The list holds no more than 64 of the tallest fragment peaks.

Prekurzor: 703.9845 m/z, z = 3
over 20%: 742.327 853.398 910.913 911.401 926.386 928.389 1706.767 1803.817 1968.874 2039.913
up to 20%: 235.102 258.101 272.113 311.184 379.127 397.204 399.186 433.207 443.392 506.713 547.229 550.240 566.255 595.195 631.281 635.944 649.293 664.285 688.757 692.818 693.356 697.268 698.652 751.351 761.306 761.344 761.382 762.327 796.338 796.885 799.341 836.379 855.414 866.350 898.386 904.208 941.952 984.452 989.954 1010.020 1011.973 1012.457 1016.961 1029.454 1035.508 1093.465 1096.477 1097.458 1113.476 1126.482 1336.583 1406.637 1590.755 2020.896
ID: AAFDDAIAELDTLSEESYK with a sodium ion in place of a proton (+21.982 Da); the site is not settled (confidence 0.90)
Protein: 14-3-3 protein epsilon (Ywhae, P62259) | Position in protein: 197-215 | Protein's organism: Mus musculus | Measured neutral mass: 2108.932 Da
Peak labels: y3 = 397.204, y9++ = 547.229, y6 = 742.327, y13-H2O++ = 751.351, y15++ = 853.398, y7 = 855.414, y16++ = 910.913, y17++ = 984.452, y9 = 1093.465, y12 = 1406.637, y14 = 1590.755, y18-H2O = 2020.896

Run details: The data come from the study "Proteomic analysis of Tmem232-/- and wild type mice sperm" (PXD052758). The specimen is from Mus musculus. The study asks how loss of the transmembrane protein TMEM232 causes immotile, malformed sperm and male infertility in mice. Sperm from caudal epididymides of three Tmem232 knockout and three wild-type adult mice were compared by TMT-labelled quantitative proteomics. Digest: trypsin. What were the spectra measured on? timsTOF Pro. Fragment m/z values are singly charged equivalents where a charge could be assigned, and as recorded otherwise.